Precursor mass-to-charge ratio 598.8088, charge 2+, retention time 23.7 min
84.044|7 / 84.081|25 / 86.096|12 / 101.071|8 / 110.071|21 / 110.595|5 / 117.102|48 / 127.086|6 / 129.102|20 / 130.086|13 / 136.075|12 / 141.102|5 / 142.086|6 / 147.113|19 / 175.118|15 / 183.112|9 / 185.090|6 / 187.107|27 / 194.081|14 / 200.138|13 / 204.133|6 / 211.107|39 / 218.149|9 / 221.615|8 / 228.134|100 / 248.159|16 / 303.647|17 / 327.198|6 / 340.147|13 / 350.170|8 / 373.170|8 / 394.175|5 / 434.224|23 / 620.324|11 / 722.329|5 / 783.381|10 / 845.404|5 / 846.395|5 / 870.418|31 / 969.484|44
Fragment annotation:
mz,ion
147.113,y1
248.159,y2
434.224,y4
620.324,y5
783.381,y6
870.418,y7
969.484,y8
228.134,b2
327.198,b3
129.102,y1-H2O
130.086,y1-NH3
211.107,b2-NH3
200.138,a2
187.107,int. VS
350.170,int. YK[Carboxymethyl]
373.170,int. K[Carboxymethyl]GE
84.044,imm(E-H2O)
84.081,imm(K-NH3)
101.071,imm(Q)
136.075,imm(Y)
Proposed peptide: VQVSYK[Carboxymethyl]GETK (75%)

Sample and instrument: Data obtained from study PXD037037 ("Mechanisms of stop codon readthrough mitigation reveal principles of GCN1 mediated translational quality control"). Species listed for the study: Caenorhabditis elegans and Homo sapiens. The protease used was trypsin. MS/MS on Q Exactive HF, fragmentation by HCD.